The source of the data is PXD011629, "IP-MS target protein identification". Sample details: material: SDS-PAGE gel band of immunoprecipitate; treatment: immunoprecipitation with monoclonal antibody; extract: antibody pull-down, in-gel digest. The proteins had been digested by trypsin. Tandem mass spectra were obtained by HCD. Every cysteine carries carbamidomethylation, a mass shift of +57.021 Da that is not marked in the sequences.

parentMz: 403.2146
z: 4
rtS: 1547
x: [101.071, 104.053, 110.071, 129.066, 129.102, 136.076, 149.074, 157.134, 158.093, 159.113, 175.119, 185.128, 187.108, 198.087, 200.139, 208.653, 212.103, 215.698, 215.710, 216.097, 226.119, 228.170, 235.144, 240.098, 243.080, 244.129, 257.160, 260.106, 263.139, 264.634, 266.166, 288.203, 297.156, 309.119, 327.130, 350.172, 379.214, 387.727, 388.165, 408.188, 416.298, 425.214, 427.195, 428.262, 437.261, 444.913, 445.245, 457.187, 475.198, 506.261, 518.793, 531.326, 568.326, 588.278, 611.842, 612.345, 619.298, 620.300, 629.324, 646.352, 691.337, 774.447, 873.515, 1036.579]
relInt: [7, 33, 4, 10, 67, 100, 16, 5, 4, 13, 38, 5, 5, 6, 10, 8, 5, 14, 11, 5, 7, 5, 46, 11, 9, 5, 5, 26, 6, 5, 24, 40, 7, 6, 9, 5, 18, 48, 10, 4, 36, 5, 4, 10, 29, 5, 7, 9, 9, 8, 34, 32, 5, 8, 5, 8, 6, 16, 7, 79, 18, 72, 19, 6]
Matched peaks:
175.119,y1 +R
288.203,y2 +I
416.298,y3 +K
208.653,y3^2+
531.326,y4 +D
266.166,y4^2+
646.352,y5 +D
774.447,y6 +K
387.727,y6^2+
873.515,y7 +V
437.261,y7^2+
1036.579,y8 +Y
518.793,y8^2+
568.326,y9^2+ +V
611.842,y10^2+ +S
260.106,b2 +MQ
388.165,b3 +Q
475.198,b4 +S
158.093,y1-17
200.139,y3-17^2+
257.160,y4-18^2+
629.324,y5-17
243.080,b2-17
457.187,b4-18
159.113,int. SV-28
187.108,int. SV
198.087,int. QS-18
216.097,int. QS
228.170,int. VK
235.144,int. VY-28
244.129,int. KD
263.139,int. VY
350.172,int. SVY
506.261,int. YVKD
101.071,imm. Q
104.053,imm. M
136.076,imm. Y
612.345,y10^2+ 13C
First choice: MQQSVYVKDDKIR
Certainty: 0.99
Calculated mass: 1608.8294 Da; Backbone bonds with an ion: 11 of 12; Measured neutral mass: 1608.829 Da